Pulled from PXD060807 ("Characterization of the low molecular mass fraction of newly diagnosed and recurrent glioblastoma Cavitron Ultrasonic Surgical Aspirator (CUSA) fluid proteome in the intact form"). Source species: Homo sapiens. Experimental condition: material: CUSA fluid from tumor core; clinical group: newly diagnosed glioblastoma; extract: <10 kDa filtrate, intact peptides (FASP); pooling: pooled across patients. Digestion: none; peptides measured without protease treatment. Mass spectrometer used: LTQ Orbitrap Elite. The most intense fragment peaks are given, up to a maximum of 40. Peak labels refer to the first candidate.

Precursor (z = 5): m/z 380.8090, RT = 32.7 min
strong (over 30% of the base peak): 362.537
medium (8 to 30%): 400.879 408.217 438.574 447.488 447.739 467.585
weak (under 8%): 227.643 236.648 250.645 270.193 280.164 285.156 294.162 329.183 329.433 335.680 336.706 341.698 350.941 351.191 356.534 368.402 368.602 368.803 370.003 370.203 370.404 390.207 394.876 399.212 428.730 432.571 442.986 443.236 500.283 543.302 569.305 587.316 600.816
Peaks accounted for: y4(2+) 227.643, y6(2+) 335.680, y8(2+) 428.730, y10(2+) 543.302, y10(3+) 362.537, y11(2+) 600.816, y11(3+) 400.879, y12(3+) 438.574, y13(3+) 467.585, b2 270.193, b4 500.283, b4(2+) 250.645, b5 587.316, b5(2+) 294.162, b7(2+) 408.217, b5-18 569.305, b5-18(2+) 285.156, b6-18(2+) 341.698, b7-18(2+) 399.212
Candidate sequences:
#1 IRETSLDTKSVSEGHLK: 0.99
Modified residues: none | Calculated mass: 1899.0062 Da | Mass error: +1.3 ppm | Bond coverage: 8 of 16 | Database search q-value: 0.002 | Source protein: Glial fibrillary acidic protein (GFAP, P14136) | Species: Homo sapiens | Measured neutral mass: 1899.009 Da